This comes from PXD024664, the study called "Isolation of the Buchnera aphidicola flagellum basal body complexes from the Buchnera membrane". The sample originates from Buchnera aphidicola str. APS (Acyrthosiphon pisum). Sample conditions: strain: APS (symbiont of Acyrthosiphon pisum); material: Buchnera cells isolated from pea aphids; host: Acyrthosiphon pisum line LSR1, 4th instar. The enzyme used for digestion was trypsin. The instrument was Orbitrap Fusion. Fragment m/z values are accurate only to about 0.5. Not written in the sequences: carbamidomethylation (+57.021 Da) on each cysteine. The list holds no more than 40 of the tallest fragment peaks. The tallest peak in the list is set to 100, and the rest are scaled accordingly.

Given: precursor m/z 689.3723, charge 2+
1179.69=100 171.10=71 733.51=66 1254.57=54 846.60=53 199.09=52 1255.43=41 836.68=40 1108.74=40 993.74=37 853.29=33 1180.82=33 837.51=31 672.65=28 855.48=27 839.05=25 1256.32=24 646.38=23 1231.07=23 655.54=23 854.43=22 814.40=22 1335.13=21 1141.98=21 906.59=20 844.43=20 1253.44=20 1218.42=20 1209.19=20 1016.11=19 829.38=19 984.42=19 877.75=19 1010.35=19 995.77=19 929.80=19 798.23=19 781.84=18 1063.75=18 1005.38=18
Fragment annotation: 1179.69 y11, 171.10 a2, 733.51 y7, 846.60 y8, 199.09 b2, 1108.74 y10, 993.74 y9, 1180.82 y11 13C, 646.38 y6
Assignment: VVADFLSSIGVDR, probability 0.99
Formula: C61H100N16O20 | Monoisotopic mass: 1376.7300 Da | Error: +0.0 ppm | Explained intensity: 39% | Backbone bonds with an ion: 6 of 12 | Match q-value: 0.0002 | From protein: Ribose-phosphate pyrophosphokinase (prs, P57266) | Position in protein: 112-124 | Measured neutral mass: 1376.730 Da